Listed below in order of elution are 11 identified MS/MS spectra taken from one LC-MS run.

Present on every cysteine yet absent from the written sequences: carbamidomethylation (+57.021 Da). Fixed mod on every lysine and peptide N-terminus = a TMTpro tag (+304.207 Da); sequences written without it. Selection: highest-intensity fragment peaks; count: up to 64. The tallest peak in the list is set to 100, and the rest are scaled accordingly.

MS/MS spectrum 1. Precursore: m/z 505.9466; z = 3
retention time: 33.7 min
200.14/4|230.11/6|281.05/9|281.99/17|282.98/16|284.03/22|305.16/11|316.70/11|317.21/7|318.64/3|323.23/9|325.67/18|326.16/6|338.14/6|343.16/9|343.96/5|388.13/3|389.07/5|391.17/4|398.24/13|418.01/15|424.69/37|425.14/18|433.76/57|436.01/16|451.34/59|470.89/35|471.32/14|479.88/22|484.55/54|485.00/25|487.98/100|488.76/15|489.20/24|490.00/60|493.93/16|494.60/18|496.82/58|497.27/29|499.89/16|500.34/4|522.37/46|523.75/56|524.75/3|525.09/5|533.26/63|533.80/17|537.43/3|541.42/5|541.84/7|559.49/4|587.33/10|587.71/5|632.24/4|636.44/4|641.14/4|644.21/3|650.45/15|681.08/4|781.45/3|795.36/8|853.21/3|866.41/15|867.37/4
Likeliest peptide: SSDNSAQAK (very likely)
Cleavages seen: 4 of 8; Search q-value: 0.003; Taxon: Streptomyces formicae
Fragment annotation:
ion	m/z
b8 2+	533.26
y1	451.34
b6 2+	433.76
y2	522.37
b6-H2O 2+	424.69
y3 2+	325.67
y3	650.45
b6	866.41
b5 2+	398.24
b5	795.36
b6 iso1	867.37

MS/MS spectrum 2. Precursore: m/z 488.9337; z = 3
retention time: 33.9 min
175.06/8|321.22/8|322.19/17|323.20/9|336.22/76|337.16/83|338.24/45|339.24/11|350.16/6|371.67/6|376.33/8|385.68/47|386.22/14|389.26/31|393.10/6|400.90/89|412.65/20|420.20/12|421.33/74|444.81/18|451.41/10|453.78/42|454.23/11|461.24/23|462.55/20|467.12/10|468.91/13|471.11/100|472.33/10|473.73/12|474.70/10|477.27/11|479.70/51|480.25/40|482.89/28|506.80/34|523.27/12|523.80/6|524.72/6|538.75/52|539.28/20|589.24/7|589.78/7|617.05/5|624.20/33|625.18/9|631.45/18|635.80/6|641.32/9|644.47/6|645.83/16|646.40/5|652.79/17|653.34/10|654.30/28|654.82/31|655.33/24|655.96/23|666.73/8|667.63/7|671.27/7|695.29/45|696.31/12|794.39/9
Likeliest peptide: ARYEHDTLR (very likely)
Cleavages seen: 7 of 8; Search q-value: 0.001; Taxon: Streptomyces formicae
Fragment annotation:
ion	m/z
b6 2+	538.75
y6 2+	385.68
b3	695.29
y3	389.26
b4 2+	412.65
b8 2+	645.83
b3 iso1	696.31
y7 2+	467.12
y5	641.32
y1	175.06
b1	376.33
b7 2+	589.24

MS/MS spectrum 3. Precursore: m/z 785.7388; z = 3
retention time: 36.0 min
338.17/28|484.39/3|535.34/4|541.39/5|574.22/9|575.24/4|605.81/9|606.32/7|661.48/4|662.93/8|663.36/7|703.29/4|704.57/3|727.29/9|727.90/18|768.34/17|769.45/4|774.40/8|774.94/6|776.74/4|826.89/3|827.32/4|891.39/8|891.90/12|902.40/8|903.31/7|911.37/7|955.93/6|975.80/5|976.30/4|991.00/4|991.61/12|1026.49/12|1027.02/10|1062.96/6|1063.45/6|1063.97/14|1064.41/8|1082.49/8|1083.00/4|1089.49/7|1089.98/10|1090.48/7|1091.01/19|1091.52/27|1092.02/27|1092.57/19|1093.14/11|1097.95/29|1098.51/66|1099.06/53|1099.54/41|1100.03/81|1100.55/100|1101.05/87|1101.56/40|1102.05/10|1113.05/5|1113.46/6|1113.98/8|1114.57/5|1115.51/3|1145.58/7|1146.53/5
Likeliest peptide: TEKNENEQAEQAAER (very likely)
Cleavages seen: 12 of 14; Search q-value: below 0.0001; Taxon: Streptomyces formicae
Fragment annotation:
ion	m/z
b14 2+	1091.52
b10 2+	891.90
b13 2+	1026.49
y5	574.22
b5 2+	605.81
b7 2+	727.29
y7	774.40
b14-NH3 2+ or b14-H2O 2+	1082.49
y8	902.40
b6 2+	662.93
y10	1145.58
b4 2+	541.39
y10 iso1	1146.53
y6	703.29
b2	535.34
b12 2+	991.00
y5 iso1	575.24
b3 2+	484.39
b9 2+	826.89

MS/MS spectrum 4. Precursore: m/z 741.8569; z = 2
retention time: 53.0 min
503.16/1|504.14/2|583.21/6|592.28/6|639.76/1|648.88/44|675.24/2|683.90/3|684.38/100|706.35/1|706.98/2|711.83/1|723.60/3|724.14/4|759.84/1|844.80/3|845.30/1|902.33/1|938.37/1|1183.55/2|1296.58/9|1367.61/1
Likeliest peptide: AASTCDDSAIAP (very likely)
Cleavages seen: 3 of 11; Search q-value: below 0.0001; Taxon: Streptomyces formicae
Fragment annotation:
ion	m/z
b10	1296.58
b9	1183.55
b11	1367.61

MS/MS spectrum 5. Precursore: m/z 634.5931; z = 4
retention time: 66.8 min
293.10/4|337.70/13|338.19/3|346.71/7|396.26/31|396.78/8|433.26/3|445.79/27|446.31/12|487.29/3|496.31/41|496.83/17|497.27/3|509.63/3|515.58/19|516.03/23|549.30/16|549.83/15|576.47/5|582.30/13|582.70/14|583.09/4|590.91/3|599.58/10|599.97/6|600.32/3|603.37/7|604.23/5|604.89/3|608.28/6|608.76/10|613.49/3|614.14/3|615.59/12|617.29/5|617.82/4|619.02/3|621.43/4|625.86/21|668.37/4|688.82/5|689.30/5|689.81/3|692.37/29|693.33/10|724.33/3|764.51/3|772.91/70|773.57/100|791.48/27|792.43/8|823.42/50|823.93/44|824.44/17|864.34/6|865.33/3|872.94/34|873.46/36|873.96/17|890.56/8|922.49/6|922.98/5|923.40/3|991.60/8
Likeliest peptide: AGTSAVVTPAGELDHHTADLLR (very likely)
Cleavages seen: 9 of 21; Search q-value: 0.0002; Taxon: Streptomyces formicae
Fragment annotation:
ion	m/z
y14 2+	772.91
y15 2+	823.42
b8 2+	496.31
y16 2+	872.94
b6 2+	396.26
b5	692.37
b7 2+	445.79
b6	791.48
y14 3+	515.58
y15 3+	549.30
y16 3+	582.30
y17 3+	615.59
b5 iso1	693.33
b11 2+	608.76
b7	890.56
b8	991.60
b6 iso1	792.43
b4-H2O	603.37
y17 2+	922.49
y12 2+	688.82
b4	621.43
y13 2+	724.33
b2	433.26

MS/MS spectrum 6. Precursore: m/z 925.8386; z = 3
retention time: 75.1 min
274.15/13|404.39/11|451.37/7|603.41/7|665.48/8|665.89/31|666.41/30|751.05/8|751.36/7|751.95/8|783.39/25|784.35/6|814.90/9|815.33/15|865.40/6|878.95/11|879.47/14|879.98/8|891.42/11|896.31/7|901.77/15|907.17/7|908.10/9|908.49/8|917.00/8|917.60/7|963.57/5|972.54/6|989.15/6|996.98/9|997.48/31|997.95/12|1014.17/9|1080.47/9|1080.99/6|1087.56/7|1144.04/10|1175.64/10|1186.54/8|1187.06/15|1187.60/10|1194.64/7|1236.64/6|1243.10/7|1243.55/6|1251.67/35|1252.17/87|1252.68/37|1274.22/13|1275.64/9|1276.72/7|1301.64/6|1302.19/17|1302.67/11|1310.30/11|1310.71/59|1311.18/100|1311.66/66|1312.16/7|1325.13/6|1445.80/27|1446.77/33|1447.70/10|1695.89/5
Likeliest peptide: VYTDKDGIQQVSTEITDVR (near certain)
Cleavages seen: 12 of 18; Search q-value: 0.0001; Taxon: Streptomyces formicae
Fragment annotation:
ion	m/z
b17 2+	1251.67
b6 2+	665.89
y15 2+	997.48
y13	1445.80
b4	783.39
y18 2+	1187.06
b10 2+	879.47
y2	274.15
b1	404.39
a6	1302.67
b15 2+	1144.04
b9 2+	814.90
y11	1275.64
b8 2+	751.05
y11 iso1	1276.72
b14 2+	1087.56
y5	603.41
b16 2+	1194.64
b18 2+	1301.64
b4 iso1	784.35
b12 2+	972.54

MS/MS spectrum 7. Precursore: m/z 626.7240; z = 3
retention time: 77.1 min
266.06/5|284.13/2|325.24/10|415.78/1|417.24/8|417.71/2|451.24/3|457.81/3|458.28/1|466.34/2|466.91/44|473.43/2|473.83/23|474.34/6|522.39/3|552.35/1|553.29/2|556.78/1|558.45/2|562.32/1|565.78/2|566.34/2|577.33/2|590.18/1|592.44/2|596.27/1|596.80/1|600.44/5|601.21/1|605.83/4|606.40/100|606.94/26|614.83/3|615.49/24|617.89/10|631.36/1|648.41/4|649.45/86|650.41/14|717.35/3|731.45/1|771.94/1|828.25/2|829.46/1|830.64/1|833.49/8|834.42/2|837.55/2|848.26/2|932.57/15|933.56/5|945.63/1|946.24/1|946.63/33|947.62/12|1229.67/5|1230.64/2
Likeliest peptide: TAVSLGIPSVPTK (very likely)
Cleavages seen: 6 of 12; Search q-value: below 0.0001; Taxon: Streptomyces formicae
Fragment annotation:
ion	m/z
b10-H2O 2+	606.40
y3	649.45
y6 2+	466.91
b7	946.63
b10 2+	615.49
b7 2+	473.83
y6	932.57
y3 iso1	650.41
b7 iso1	947.62
y3 2+	325.24
b6	833.49
b6 2+	417.24
y6 iso1	933.56
b10	1229.67
y1	451.24
y6-H2O 2+	457.81
b8 2+	522.39
b9 2+	565.78
b10 iso1	1230.64
b6 iso1	834.42

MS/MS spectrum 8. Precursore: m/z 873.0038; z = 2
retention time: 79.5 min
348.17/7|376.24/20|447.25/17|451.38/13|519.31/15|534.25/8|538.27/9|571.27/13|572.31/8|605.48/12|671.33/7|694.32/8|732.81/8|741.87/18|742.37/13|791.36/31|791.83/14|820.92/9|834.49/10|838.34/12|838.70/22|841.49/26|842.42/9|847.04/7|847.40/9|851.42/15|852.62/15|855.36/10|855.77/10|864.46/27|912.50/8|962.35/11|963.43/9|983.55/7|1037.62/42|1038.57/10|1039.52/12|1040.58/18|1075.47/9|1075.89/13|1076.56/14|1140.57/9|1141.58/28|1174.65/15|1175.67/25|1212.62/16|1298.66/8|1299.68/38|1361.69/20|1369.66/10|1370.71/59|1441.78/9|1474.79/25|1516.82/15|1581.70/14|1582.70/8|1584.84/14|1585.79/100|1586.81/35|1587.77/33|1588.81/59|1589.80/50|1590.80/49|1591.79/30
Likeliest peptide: AASATGAQLVWIPR (very likely)
Cleavages seen: 9 of 13; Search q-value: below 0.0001; Taxon: Streptomyces formicae
Fragment annotation:
ion	m/z
b1	376.24
b2	447.25
b10	1174.65
y4	571.27
b4	605.48
y9	1039.52
b8	962.35
y13	1369.66
b7	834.49
y10	1140.57
b9	1075.47
y12	1298.66
b3	534.25
a1	348.17

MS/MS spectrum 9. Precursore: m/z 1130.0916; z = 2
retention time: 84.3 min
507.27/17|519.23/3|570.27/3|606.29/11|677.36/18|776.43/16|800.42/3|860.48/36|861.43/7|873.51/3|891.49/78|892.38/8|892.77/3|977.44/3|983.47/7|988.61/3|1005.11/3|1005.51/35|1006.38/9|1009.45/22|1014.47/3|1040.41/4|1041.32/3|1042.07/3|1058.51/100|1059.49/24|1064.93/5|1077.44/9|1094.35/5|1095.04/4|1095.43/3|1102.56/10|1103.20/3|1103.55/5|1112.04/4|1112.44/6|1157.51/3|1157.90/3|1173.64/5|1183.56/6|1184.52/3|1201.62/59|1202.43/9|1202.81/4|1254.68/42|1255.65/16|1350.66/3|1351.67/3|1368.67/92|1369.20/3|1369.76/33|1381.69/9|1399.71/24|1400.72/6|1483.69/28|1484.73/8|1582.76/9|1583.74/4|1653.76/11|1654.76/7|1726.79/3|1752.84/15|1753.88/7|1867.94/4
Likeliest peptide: SDVAVDNPVPTPPFWGTR (near certain)
Cleavages seen: 11 of 17; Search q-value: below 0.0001; Taxon: Streptomyces formicae
Fragment annotation:
ion	m/z
y9	1058.51
y12	1368.67
b6	891.49
b9	1201.62
y11	1254.68
y7	860.48
b7	1005.51
y13	1483.69
y9 iso1	1059.49
b11	1399.71
b4	677.36
b2	507.27
b5	776.43
y11 iso1	1255.65
y16	1752.84
y15	1653.76
b3	606.29
b8	1102.56
y14	1582.76
b7 iso1	1006.38
b11-H2O	1381.69
b9 iso1	1202.43
y13 iso1	1484.73
b6 iso1	892.38
y15 iso1	1654.76
y16 iso1	1753.88
y7 iso1	861.43
b11 iso1	1400.72
b9-H2O	1183.56
a9	1173.64
y14 iso1	1583.74
y17	1867.94
y10	1157.51
y12-NH3	1351.67
y10-H2O 2+	570.27
b7-NH3	988.61
y4	519.23
b6-H2O	873.51
y12-H2O	1350.66
a7	977.44

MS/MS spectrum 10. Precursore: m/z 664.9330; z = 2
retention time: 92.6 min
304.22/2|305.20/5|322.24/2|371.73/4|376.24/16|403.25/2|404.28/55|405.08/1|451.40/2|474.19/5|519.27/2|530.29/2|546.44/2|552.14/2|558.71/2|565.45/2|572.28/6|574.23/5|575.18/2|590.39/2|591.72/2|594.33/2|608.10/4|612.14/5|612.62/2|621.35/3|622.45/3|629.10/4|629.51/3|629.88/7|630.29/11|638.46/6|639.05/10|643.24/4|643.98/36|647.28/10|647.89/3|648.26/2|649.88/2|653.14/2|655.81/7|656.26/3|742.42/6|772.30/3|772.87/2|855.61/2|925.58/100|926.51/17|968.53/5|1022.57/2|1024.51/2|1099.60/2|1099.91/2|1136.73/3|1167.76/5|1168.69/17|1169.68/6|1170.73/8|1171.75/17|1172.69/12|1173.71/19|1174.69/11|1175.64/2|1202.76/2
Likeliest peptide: VPGLALLSVR (very likely)
Cleavages seen: 4 of 9; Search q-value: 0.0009; Taxon: Streptomyces formicae
Fragment annotation:
ion	m/z
y9	925.58
b1	404.28
y9 iso1	926.51
a1	376.24
b5	742.42
y4	474.19
b7	968.53
b9-H2O	1136.73
a3	530.29

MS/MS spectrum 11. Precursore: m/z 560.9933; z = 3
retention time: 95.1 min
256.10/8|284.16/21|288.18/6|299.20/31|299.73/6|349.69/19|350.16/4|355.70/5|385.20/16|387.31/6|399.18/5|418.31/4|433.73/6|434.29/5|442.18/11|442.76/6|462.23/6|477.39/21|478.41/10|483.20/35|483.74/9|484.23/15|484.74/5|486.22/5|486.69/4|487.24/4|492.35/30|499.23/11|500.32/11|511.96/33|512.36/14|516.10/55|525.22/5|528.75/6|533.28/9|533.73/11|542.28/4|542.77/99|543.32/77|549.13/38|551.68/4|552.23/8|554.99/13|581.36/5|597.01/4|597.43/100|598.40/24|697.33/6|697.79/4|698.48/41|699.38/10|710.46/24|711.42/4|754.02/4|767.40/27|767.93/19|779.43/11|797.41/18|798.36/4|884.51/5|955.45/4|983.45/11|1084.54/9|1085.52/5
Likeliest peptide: IYESWTPLVLR (near certain)
Cleavages seen: 10 of 10; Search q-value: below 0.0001; Taxon: Streptomyces formicae
Fragment annotation:
ion	m/z
y5	597.43
b6 2+	542.77
y6	698.48
b5-H2O 2+	483.20
y5 2+	299.20
b5 2+	492.35
y5 iso1	598.40
b3	710.46
y8-H2O 2+	477.39
y6 2+	349.69
b4	797.41
precursor-H2O 3+	554.99
y4	500.32
b4-H2O	779.43
b6-H2O 2+	533.73
b5	983.45
y6 iso1	699.38
b6	1084.54
y7-H2O 2+	433.73
y2	288.18
y7 2+	442.76
b9 2+	697.33
y3	387.31
y7	884.51
b2	581.36
b6 iso1	1085.52
y8 2+	486.22
b10 2+	754.02
b1	418.31
b4 iso1	798.36
b3 iso1	711.42

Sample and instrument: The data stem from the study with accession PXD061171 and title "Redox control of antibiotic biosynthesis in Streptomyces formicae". Sample source (organism): Streptomyces formicae. Proteolytic enzyme: trypsin. For these measurements the instrument was Orbitrap Eclipse and fragmentation was done by CID. Fragment masses are of low resolution, good to about 0.5 m/z.